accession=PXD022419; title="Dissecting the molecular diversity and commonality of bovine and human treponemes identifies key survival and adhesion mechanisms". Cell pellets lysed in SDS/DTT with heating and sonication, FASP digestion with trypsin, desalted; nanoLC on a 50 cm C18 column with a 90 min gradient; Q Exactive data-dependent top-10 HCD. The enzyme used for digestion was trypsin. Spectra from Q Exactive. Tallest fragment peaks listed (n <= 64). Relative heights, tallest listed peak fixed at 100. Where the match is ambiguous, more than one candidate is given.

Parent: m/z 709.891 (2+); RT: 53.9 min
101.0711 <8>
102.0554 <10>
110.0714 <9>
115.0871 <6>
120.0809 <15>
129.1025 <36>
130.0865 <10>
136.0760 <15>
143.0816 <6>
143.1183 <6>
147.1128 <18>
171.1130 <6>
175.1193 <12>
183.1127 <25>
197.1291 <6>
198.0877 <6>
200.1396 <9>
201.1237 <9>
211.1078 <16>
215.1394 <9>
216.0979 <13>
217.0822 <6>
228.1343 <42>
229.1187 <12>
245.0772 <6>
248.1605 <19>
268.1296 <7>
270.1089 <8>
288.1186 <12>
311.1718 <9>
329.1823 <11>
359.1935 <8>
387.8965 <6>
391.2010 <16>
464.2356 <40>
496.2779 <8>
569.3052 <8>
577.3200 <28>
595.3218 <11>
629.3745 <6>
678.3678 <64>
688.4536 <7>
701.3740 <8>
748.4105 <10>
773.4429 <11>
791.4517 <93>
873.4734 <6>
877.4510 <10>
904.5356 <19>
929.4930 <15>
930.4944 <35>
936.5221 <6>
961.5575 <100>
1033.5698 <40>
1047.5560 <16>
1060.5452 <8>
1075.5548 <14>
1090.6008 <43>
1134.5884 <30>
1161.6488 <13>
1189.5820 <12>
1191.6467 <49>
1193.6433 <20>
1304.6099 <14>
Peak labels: y1 (147.1128), y2 (248.1605), y4 (464.2356), y5 (577.3200), y6 (678.3678), y7 (791.4517), y8 (904.5356), y9 (961.5575), y10 (1090.6008), y11 (1191.6467), b2 (228.1343), b3 (329.1823), y1-18 (129.1025), y1-17 (130.0865), y3-18 (359.1935), y7-18 (773.4429), b2-17 (211.1078), b3-18 (311.1718), a2 (200.1396), parent-17^2 (701.3740), int GI-28 (143.1183), int GI (171.1130), int LS-18 (183.1127), int LT-18 (197.1291), int NT-18 (198.0877), int LS (201.1237), int LT (215.1394), int NT (216.0979), int SE (217.0822), int TEG-18 (270.1089), int TEG (288.1186), immonium E (102.0554)
What it could be:
1. LNTEGILTLSETK [high, 99%]
Modifications: none
Formula: C61H107N15O23
Order not shown by the fragments: L1-N2, S10-E11
Probable second peptide in the scan: QGVSGLENAAGFIR [z=2] - y1 (175.1193), y7 (748.4105), y8 (877.4510), y10 (1047.5560), y11 (1134.5884)